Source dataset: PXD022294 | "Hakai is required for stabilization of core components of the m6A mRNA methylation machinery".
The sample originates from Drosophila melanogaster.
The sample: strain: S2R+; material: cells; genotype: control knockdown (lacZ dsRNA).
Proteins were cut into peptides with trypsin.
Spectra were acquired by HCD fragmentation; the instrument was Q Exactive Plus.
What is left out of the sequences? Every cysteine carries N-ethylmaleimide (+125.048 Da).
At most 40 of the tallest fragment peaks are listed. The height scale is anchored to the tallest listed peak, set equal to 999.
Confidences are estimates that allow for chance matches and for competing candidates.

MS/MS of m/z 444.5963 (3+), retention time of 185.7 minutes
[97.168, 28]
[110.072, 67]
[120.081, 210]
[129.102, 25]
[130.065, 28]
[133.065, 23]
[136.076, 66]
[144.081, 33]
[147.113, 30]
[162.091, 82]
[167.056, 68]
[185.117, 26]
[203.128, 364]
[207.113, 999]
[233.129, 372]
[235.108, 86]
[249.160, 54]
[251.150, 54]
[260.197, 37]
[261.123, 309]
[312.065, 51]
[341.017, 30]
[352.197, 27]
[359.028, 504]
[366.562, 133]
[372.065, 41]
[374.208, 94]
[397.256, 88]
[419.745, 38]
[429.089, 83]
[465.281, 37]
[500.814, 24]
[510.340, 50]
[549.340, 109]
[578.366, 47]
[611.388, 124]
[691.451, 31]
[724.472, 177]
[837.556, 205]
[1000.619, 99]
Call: SFPYILTLHLK
Confidence: very strong
Molecular formula: C66H102N14O15
Theoretical neutral mass: 1330.7649 Da
Precursor error: +1.6 ppm
Share of listed intensity explained: 69%
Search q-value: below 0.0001
Organism: Drosophila melanogaster
Precursor neutral mass: 1330.767 Da
Residues whose order the peaks leave open: S1-F2
Peak assignments: 110.072 = Imm-H, 120.081 = Imm-F, 129.102 = y(1)-H2O, 136.076 = Imm-Y, 147.113 = y(1), 207.113 = a(2), 233.129 = int(PY-CO), 235.108 = b(2), 251.150 = int(LH), 260.197 = y(2), 261.123 = int(PY), 352.197 = int(TLH), 366.562 = y(9)^3, 374.208 = int(PYI), 397.256 = y(3), 465.281 = int(LTLH), 500.814 = y(8)^2, 510.340 = y(4), 549.340 = y(9)^2, 611.388 = y(5), 724.472 = y(6), 837.556 = y(7), 1000.619 = y(8)